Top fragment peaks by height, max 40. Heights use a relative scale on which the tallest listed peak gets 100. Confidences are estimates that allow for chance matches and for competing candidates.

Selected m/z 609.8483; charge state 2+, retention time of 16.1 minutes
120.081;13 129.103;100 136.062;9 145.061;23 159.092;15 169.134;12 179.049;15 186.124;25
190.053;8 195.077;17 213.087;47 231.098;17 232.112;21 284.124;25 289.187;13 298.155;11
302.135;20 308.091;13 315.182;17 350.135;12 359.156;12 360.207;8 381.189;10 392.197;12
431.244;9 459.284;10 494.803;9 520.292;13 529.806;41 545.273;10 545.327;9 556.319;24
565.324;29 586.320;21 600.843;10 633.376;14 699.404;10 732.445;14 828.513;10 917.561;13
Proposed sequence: [Acetyl]-STAGKVIKCKAA
Conf.: very strong, 99%
Molecular formula: C52H95N15O16S | Mass error: +1.5 ppm | Bonds covered: 11 of 11 | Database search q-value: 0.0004 | Organism: Mus musculus | Stretches of unproven order: none
Peak labels:
b(2)-H2O	213.087
b(10)²⁺	529.806
b(11)²⁺	565.324
b(3)-H2O	284.124
int GK	186.124
b(11)-H2O²⁺	556.319
b(6)	586.320
int KC	232.112
b(3)	302.135
b(2)	231.098
y(7)	732.445
y(6)	633.376
y(5)	520.292
y(3)	289.187
y(9)	917.561
b(4)	359.156
y(4)	392.197
y(9)²⁺	459.284
b(7)	699.404
precursor-H2O²⁺	600.843
int KCKA	431.244
y(11)²⁺	545.327
y(10)²⁺	494.803
int KCK	360.207

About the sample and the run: Sampled organism(s): Mus musculus. The spectra come from peptides that were not subjected to protease digestion. Spectra were acquired by HCD fragmentation.